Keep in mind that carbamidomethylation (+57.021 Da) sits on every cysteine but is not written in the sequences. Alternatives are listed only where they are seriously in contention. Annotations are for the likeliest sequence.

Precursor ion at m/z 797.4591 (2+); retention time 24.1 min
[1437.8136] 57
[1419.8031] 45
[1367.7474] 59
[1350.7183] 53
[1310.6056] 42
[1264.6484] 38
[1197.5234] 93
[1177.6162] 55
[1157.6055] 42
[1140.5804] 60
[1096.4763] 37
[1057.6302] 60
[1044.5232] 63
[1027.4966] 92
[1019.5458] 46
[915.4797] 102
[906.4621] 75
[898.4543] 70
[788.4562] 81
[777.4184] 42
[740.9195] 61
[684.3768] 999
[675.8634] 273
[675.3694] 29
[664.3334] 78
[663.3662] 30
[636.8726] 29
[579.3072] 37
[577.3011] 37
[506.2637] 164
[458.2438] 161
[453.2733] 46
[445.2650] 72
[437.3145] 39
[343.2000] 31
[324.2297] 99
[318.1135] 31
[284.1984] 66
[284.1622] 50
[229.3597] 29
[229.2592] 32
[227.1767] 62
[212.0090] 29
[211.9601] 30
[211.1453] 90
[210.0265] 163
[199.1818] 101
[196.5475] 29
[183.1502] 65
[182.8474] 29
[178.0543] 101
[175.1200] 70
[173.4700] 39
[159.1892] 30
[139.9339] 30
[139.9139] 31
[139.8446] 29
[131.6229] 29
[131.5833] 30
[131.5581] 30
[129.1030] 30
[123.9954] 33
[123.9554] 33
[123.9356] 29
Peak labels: [(684.3768, "y13++"), (675.8634, "y13-NH3++"), (458.2438, "y9++"), (915.4797, "y9"), (199.1818, "a2"), (324.2297, "b3"), (1027.4966, "y10-NH3"), (211.1453, "internal LP"), (788.4562, "prec-H2O++"), (445.2650, "y4"), (898.4543, "y9-NH3"), (175.1200, "y1"), (183.1502, "internal LP-CO"), (1044.5232, "y10"), (227.1767, "b2"), (740.9195, "y14++"), (1140.5804, "y11-NH3"), (1367.7474, "y13"), (1350.7183, "y13-NH3"), (453.2733, "internal PLIE"), (1419.8031, "b14"), (1157.6055, "y11"), (437.3145, "b4"), (579.3072, "y11++"), (675.3694, "y13-H2O++")]
Best candidate: LLPLIEGGVQEGGRR
How sure: 0.99
Mods: none
Formula: C69H120N22O21
Calculated monoisotopic mass: 1592.8998 Da
Error: +2.4 ppm
Backbone bonds with an ion: 8 of 14
Order not shown by the fragments: G7-E11, G12-R14

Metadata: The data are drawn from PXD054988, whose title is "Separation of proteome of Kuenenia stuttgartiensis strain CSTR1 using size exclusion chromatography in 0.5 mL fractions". Taxonomy: Candidatus Kuenenia stuttgartensis. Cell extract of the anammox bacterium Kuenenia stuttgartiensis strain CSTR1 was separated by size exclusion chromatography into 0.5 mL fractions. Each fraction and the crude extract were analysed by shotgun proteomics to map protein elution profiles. Sample details: run type: fraction series; strain: CSTR1; material: cell extract; extract: size exclusion fraction F17 (0.5 mL); fraction: F17. The sample was digested using trypsin. Instrument: Orbitrap Fusion; fragmentation: HCD.